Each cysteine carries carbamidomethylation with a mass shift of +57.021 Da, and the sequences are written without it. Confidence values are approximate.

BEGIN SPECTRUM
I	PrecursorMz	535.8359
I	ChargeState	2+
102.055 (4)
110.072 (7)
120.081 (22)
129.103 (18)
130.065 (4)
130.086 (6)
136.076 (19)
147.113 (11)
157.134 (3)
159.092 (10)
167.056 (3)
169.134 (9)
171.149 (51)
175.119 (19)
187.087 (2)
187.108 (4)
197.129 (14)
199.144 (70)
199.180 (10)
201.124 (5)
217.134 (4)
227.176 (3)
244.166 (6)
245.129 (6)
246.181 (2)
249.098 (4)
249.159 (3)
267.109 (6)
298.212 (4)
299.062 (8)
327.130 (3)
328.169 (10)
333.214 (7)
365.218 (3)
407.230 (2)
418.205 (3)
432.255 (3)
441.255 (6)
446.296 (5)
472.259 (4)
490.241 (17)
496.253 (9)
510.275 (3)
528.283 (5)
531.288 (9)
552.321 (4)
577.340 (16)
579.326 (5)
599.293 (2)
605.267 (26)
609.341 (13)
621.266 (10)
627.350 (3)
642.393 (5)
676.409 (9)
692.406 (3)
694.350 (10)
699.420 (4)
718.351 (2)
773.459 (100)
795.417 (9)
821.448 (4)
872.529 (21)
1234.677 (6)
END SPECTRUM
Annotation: 147.113 [y_1], 246.181 [y_2], 333.214 [y_3], 446.296 [y_4], 577.340 [y_5], 676.409 [y_6], 773.459 [y_7], 872.529 [y_8], 199.144 [b_2], 298.212 [b_3], 129.103 [y_1-H2O], 130.086 [y_1-NH3], 171.149 [a_2], 169.134 [internal-VP-CO], 187.108 [internal-SV], 197.129 [internal-VP], 201.124 [internal-LS], 328.169 [internal-PVM], 441.255 [internal-PVML], 528.283 [internal-PVMLS], 627.350 [internal-PVMLSV]
Plausible peptides:
1. VVVPVMLSVK: very high
Mods: none; Monoisotopic mass: 1069.6569 Da; Precursor error: +0.3 ppm; Explained intensity: 56%; Cleavages seen: 8 of 9; Protein's organism: Trypanosoma brucei; Stretches of unproven order: none

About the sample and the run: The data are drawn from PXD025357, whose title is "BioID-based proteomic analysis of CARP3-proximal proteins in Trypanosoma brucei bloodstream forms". In terms of species, the sample is from Trypanosoma brucei. Conditions of this sample: material: cells; time: bloodstream form. The proteins were cleaved with trypsin. Measured on Q Exactive. Peaks come from MaxQuant's processed lists, in which most multiply charged fragments are given as 1+.